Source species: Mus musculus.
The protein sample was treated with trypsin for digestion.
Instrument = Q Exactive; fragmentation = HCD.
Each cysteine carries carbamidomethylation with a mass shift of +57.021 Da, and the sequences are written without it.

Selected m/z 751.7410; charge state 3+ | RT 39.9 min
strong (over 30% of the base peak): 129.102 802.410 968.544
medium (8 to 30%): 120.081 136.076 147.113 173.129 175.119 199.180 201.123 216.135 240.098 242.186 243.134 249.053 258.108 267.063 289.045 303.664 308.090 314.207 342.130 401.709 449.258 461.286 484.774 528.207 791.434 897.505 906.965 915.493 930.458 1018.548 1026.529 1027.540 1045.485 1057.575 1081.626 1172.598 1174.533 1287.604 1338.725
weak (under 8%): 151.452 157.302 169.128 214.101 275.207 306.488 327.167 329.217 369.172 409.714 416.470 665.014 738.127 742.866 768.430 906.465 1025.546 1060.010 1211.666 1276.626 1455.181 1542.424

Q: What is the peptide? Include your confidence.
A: SLLKPSAAEAIEQLPEDWKK
Estimated confidence: near certain, 99%

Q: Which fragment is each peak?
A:
802.410,y(6)+
129.102,y(1)-H2O+
968.544,b(10)+
201.123,b(2)+
897.505,b(9)+
1172.598,y(9)+
173.129,a(2)+
915.493,y(7)+
258.108,int EQ
342.130,int PED
484.774,b(10)++
906.965,y(16)++ M+1
147.113,y(1)+
461.286,y(3)+
449.258,b(9)++
528.207,int PEDW
1338.725,b(13)+
240.098,int EQ-H2O
401.709,y(6)++
242.186,int LK
1081.626,b(11)+
1026.529,y(8)-NH3+
1018.548,y(18)-NH3++
243.134,int IE
314.207,b(3)+
906.465,y(16)++
275.207,y(2)+
1025.546,y(8)-H2O+
327.167,int PSAA

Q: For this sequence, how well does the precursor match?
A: From the calculated m/z, 751.7424, an error of -1.8 ppm follows.